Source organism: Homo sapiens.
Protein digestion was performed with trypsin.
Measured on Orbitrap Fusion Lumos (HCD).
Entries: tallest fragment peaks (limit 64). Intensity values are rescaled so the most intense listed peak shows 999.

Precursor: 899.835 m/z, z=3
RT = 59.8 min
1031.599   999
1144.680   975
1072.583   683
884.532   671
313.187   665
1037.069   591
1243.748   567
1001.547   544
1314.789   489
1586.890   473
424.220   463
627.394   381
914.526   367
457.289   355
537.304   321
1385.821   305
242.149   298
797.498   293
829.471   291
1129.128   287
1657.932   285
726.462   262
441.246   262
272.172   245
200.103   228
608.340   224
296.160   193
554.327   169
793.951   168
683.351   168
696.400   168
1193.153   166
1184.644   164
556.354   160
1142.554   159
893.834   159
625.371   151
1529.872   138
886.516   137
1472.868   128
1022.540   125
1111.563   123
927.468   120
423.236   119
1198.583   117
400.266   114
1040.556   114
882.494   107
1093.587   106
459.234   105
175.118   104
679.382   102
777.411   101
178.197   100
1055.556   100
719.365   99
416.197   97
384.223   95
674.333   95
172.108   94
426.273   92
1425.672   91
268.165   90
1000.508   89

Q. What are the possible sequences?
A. QALQLAAC(+71.04)GLAGGSAAVLFSAVAVGKPR [highly likely]

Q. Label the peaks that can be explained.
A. 172.108: a2; 175.118: y1; 200.103: b2; 242.149: internal-LQ; 272.172: y2; 296.160: b3-NH3; 313.187: b3; 384.223: internal-QLAA; 400.266: y3; 416.197: internal-AC(+71.04)GL; 423.236: b4-H2O; 424.220: b4-NH3; 426.273: internal-ALQL; 441.246: b4; 457.289: y4; 537.304: b5-NH3; 554.327: b5; 556.354: y5; 608.340: b6-NH3; 625.371: b6; 627.394: y6; 679.382: b7-NH3; 696.400: b7; 726.462: y7; 793.951: y17++; 797.498: y8; 829.471: y18++; 884.532: y9; 893.834: precursor-H2O+++; 914.526: y20++; 927.468: b9; 1001.547: y21++; 1022.540: b10-H2O; 1031.599: y10; 1037.069: y22++; 1040.556: b10; 1072.583: y23++; 1093.587: b11-H2O; 1129.128: y24++; 1144.680: y11; 1184.644: y25-NH3++; 1193.153: y25++; 1243.748: y12; 1314.789: y13; 1385.821: y14; 1472.868: y15; 1529.872: y16; 1586.890: y17; 1657.932: y18